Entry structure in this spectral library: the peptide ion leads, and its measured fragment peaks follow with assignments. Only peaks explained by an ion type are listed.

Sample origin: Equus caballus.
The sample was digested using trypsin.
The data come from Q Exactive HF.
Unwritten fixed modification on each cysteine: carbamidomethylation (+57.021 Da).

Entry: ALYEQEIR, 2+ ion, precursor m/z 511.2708
- [136.076]=100 immonium Y
- [157.134]=52 a_2
- [158.093]=4 y_1-NH3
- [175.119]=19 y_1
- [185.129]=14 b_2
- [215.139]=5 EI-CO internal
- [240.098]=7 EQ-H2O internal
- [243.134]=2 EI internal
- [249.160]=9 LY-CO internal
- [258.109]=5 EQ internal
- [265.119]=13 YE-CO internal
- [271.177]=2 y_2-NH3
- [277.156]=2 LY internal
- [288.204]=23 y_2
- [293.113]=6 YE internal
- [417.246]=4 y_3
- [421.170]=2 YEQ internal
- [527.294]=4 y_4-H2O
- [528.278]=5 y_4-NH3
- [545.305]=30 y_4
- [550.214]=5 YEQE internal
- [656.340]=9 y_5-H2O
- [674.348]=34 y_5
- [837.411]=57 y_6
Certainty: near certain

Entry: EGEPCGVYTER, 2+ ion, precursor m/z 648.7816
- [175.120]=24 y_1
- [187.071]=16 b_2
- [568.272]=55 y_4
- [667.341]=23 y_5
- [724.365]=82 y_6
- [884.396]=77 y_7
- [981.446]=100 y_8
Certainty: near certain